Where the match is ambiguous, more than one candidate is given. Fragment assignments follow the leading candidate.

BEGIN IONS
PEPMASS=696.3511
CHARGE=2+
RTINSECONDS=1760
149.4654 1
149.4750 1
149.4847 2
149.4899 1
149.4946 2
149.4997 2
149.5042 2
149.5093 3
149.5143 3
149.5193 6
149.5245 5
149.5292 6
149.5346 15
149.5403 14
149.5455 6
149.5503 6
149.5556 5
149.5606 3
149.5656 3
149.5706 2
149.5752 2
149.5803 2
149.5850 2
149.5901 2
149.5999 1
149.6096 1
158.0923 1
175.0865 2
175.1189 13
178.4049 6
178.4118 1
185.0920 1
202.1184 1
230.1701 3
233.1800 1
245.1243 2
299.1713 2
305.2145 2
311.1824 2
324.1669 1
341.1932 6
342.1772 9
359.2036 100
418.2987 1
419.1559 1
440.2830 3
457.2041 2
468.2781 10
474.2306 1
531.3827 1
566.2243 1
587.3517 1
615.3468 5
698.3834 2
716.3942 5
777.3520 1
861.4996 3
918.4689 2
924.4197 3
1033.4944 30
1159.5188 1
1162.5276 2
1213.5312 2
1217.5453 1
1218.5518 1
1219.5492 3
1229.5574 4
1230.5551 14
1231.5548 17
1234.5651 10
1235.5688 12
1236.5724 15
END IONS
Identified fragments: 175.1189 = y1; 359.2036 = y3; 474.2306 = y4; 777.3520 = y6; 924.4197 = y7; 468.2781 = b1; 615.3468 = b2; 716.3942 = b3; 918.4689 = b4; 1033.4944 = b5; 158.0923 = y1-NH3; 245.1243 = y2-NH3; 341.1932 = y3-H2O; 342.1772 = y3-NH3; 457.2041 = y4-NH3; 698.3834 = b3-H2O; 440.2830 = a1; 587.3517 = a2; 185.0920 = int(PS); 419.1559 = int(TW(ox)D); 566.2243 = int(FTW(ox)D); 305.2145 = whole tag
ID: (tmtpro)-YFTW(ox)DPSR - 0.90
Theoretical neutral mass: 1390.6842 Da; Bond coverage: 6 of 7; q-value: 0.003; Species: Homo sapiens; Residues whose order the peaks leave open: P6-S7

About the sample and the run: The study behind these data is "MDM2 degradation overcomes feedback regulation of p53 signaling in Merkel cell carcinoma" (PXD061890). This sample is of Homo sapiens origin. The enzyme used for digestion was trypsin. Acquisition details: instrument Orbitrap Fusion Lumos, fragmentation HCD.